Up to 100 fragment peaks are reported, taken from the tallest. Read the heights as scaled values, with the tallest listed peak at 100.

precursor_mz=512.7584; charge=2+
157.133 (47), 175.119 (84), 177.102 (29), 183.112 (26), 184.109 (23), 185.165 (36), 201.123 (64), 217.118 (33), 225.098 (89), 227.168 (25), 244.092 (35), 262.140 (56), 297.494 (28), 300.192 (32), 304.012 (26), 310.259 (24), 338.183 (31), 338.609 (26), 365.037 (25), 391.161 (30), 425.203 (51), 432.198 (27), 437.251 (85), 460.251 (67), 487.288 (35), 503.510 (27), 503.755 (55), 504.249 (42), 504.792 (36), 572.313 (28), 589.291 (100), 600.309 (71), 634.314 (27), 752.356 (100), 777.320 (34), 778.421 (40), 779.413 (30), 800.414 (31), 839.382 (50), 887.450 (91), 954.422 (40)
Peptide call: HSLVYYDK
Probability correct: 99%
Elemental formula: C48H69N11O14; Theoretical neutral mass: 1023.5025 Da; Error: -0.3 ppm; Explained intensity: 35%; Bond coverage: 6 of 7; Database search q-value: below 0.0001; From protein: Succinate dehydrogenase flavoprotein subunit (frdA, O66855); Protein positions: 541-548; Protein's organism: Aquifex aeolicus; Precursor neutral mass: 1023.502 Da; Order taken from the database: D7-K8
What each peak is: 887.45 [y_7], 225.10 [b_2], 437.25 [b_4], 600.31 [b_5], 262.14 [y_2], 503.76 [precursor-H2O^2+], 425.20 [y_3], 504.25 [precursor-NH3^2+], 300.19 [internal SLV], 800.41 [y_6], 338.18 [b_3]

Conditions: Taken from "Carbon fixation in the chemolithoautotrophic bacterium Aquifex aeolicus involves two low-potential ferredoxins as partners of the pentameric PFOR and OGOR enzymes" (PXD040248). Source species: Aquifex aeolicus. Sample details: strain: VF5; material: cells; medium: SME mineral medium with thiosulfate under H2/CO2; time: late exponential phase; extract: total protein extract (5% SDS), S-Trap digestion. The protease used was trypsin. MS2 spectra: HCD, acquired on Q Exactive.